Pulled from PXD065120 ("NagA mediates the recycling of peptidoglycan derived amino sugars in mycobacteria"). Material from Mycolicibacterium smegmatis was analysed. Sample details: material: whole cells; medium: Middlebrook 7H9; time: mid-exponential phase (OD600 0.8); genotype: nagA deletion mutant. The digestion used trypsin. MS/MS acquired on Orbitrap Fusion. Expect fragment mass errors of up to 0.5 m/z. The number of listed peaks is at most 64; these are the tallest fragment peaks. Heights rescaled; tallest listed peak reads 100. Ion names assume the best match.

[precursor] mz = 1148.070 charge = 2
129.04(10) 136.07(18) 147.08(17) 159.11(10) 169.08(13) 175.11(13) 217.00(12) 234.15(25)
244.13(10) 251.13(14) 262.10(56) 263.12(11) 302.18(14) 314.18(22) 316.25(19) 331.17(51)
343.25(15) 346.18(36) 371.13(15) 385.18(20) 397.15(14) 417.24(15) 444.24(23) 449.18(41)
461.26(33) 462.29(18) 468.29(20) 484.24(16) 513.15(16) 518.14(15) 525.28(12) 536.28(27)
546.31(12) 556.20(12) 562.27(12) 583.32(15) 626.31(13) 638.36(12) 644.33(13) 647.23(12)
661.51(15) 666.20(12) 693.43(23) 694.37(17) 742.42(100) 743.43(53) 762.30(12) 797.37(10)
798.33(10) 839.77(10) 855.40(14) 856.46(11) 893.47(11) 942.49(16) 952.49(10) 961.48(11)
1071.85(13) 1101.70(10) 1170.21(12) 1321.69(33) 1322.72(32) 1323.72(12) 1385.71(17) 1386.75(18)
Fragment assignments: [(129.04, "y1-H2O"), (136.07, "imm(Y)"), (147.08, "y1"), (234.15, "a2"), (244.13, "b2-H2O"), (262.10, "b2"), (331.17, "b3-H2O"), (346.18, "y4"), (461.26, "y5"), (484.24, "a4"), (693.43, "y15++"), (742.42, "y8"), (743.43, "y8 13C"), (797.37, "b7"), (855.40, "y9"), (893.47, "b8-NH3"), (942.49, "y10"), (1385.71, "y15"), (1386.75, "y15 13C")]
Hits:
- NFSYGLDLPAM[+15.9949]GASLPALDAGAK: near certain, 99%
Modified residues: oxidation on M11; Share of listed intensity explained: 43%; From protein: Delta3,5-delta2,4-dienoyl-CoA isomerase (MSMEG_6353, A0R5Y0); Location: 62-84; Measured neutral mass: 2294.125 Da; Residues the ladder does not order: N1-F2, S3-D7, P9-A13, P16-L18, A20-A22